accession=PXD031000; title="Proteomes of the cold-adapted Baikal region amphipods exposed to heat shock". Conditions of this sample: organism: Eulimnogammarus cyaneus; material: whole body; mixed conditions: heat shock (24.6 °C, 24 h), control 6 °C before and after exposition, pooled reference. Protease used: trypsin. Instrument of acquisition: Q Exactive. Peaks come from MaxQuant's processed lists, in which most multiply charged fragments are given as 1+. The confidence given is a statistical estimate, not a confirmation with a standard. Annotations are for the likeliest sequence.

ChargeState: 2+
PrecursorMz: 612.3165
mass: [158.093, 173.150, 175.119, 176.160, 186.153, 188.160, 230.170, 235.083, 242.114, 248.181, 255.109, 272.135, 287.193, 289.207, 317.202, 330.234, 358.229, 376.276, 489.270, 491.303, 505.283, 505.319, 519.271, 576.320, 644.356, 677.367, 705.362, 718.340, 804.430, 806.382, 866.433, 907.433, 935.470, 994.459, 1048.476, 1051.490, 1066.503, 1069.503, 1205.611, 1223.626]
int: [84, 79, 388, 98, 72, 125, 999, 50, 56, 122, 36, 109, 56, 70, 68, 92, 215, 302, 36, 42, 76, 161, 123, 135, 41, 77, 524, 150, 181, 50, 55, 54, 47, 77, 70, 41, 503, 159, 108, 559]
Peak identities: y1+ 175.12, y4+ 519.27, y7+ 806.38, y8+ 907.43, b1+ 317.20, b3+ 505.28, b4+ 576.32, b5+ 705.36, b6+ 804.43, b7+ 935.47, y1-NH3+ 158.09, y2-NH3+ 272.14, a1+ 289.21, a5+ 677.37, precursor+ 1223.63, cleaved tag 230.17
Rank 1: (+229.16)-STSAEVMNR
Estimated probability: 99%
Mods: a TMT 6/10/11-plex tag on the N-terminus; Calculated monoisotopic mass: 1222.6179 Da; Explained intensity: 56%; Backbone bonds with an ion: 8 of 8; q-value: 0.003; Order taken from the database: none